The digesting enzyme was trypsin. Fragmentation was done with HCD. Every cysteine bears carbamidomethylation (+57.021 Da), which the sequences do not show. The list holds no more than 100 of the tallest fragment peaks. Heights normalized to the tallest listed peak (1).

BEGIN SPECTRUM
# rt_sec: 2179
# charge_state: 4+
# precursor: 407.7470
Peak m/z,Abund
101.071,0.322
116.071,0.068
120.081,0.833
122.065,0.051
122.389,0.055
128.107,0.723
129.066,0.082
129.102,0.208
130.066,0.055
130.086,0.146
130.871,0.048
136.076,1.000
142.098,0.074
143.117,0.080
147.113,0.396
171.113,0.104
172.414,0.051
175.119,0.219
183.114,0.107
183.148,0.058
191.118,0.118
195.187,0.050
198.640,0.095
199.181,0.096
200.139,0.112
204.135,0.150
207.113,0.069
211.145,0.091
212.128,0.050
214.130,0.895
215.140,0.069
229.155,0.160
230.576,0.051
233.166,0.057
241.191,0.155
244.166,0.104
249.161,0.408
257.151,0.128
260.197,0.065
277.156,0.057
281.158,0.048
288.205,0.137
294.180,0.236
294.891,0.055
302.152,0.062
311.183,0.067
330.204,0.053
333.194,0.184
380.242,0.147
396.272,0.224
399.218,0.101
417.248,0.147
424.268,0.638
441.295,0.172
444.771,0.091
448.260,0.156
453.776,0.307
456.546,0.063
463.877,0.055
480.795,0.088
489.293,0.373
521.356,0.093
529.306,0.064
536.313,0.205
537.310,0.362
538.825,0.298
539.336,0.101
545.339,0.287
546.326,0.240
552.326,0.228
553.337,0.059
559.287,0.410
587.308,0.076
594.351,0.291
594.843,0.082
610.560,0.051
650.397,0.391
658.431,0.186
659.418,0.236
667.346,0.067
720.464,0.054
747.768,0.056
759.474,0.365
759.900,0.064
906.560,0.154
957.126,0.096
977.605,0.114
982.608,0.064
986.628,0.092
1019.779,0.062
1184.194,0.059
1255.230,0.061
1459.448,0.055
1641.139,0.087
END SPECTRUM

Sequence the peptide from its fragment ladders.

Neutral precursor mass: 1626.959 Da, from m/z 407.7470 at charge 4+.

y ladder from the C-terminus, baseline water + proton = 19.018:
y1 175.119: +156.101 = R
y2 288.205: +113.086 = L/I
y3 417.248: +129.043 = E
y4 545.339: +128.091 = K
y5 658.431: +113.092 = L/I
y6 759.474: +101.043 = T
Remaining mass between the last y ion and MH+: 868.49 = an unread stretch

b series, read from the N-terminus, starting from a proton (1.007):
b2 214.130: +213.123 = maybe G + R, or N + V; order not shown
b3 311.183: +97.053 = P
b4 424.268: +113.085 = L/I
b5 552.326: +128.058 = Q

b 552.326 plus y 759.474 differs from the neutral mass plus two protons by 317.17 = an unread stretch

That gives (213.123 Da)PLQ(317.17 Da)TLKELR; these steps do not settle the rest. L is written for L/I.

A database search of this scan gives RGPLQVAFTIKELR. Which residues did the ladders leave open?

213.123: RG, 213.123 by calculation
317.17: VAF, 317.174 by calculation
Peptide mass: 1626.957 Da (calculated).

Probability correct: 99%
Fragment matches:
101.07,imm(Q)
120.08,imm(F)
175.12,y_1
214.13,b_2
288.21,y_2
311.18,b_3
330.20,y_11^4+
380.24,y_6^2+
396.27,a_4
417.25,y_3
424.27,b_4
444.77,y_7-18^2+
453.78,y_7^2+
489.29,y_8^2+
538.83,y_9^2+
545.34,y_4
552.33,b_5
594.35,y_10-17^2+
650.40,y_11-18^2+
658.43,y_5
759.47,y_6